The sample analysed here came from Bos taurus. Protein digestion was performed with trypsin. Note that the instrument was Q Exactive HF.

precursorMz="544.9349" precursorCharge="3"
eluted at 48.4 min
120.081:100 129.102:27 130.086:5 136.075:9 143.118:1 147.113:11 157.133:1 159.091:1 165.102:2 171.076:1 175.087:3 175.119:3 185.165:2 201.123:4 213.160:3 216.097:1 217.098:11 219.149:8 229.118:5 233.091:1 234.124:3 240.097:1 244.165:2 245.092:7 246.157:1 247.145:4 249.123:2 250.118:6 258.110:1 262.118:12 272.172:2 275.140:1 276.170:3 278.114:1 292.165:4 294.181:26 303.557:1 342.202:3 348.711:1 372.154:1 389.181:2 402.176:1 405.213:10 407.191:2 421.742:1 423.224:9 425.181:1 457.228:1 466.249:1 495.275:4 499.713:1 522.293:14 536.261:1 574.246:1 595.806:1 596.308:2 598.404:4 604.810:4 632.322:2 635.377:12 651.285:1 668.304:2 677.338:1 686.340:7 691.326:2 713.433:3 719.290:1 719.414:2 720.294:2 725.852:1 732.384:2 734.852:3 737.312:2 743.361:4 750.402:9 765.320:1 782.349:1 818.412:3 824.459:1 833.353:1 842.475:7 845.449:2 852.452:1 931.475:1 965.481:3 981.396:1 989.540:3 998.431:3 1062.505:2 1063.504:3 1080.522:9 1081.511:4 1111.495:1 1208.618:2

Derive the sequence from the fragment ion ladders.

The precursor has m/z 544.9349 and charge 3+, which gives a neutral mass of 1631.783 Da.

The y-ion series, read from the C-terminus, with a start of 19.018 (water plus a proton):
y1 147.113: +128.095 = K
y2 294.181: +147.068 = F
y3 423.224: +129.043 = E
y4 522.293: +99.069 = V
y5 635.377: +113.084 = L/I
y6 750.402: +115.025 = D
y8 965.481: +215.079 = possibly N + T, or Q + S
y9 1080.522: +115.041 = D
y10 1208.618: +128.096 = K
Subtract the last y ion from the whole peptide (MH+): 424.17 = an unresolved gap

From a start of one proton (1.007), the b ions read from the N-terminal end:
b2 262.118: +261.111 = possibly F + N
b3 425.181: +163.063 = Y
b5 668.304: +243.123 = possibly D + K, or R + S
b6 782.349: +114.045 = N
b8 998.431: +216.082 = possibly D + T, or E + S
b9 1111.495: +113.064 = L/I

b 782.349 plus y 750.402 differs from the neutral mass plus two protons by 101.05 = T

So far the sequence reads {261.111}YKDNTDLVEFK, with masses in place of the unread parts. Each L may be isoleucine.

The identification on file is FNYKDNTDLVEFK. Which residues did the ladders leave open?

- FN: calculated 261.111, observed 261.111
Whole peptide: calculated 1631.783 Da, measured 1631.783.

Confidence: confident
Annotated peaks:
120.081: imm F
129.102: y1-H2O+
130.086: y1-NH3+
136.075: imm Y
147.113: y1+
185.165: LV-CO internal
201.123: DL-CO internal
213.160: LV internal
216.097: NT internal
229.118: DL internal
234.124: a2+
245.092: b2-NH3+
250.118: NY-CO internal
262.118: b2+
276.170: y2-H2O+
278.114: NY internal
292.165: YK internal
294.181: y2+
342.202: LVE internal
405.213: y3-H2O+
407.191: YKD internal
423.224: y3+
425.181: b3+
457.228: DLVE internal
499.713: b8++
522.293: y4+
595.806: y10-H2O++
596.308: y10-H2O++ iso1
604.810: y10++
635.377: y5+
651.285: b5-NH3+
668.304: b5+
677.338: y11-H2O++
686.340: y11++
732.384: y6-H2O+
743.361: y12++
750.402: y6+
765.320: b6-NH3+
782.349: b6+
965.481: y8+
981.396: b8-NH3+
998.431: b8+
1062.505: y9-H2O+
1063.504: y9-NH3+
1080.522: y9+
1111.495: b9+
1208.618: y10+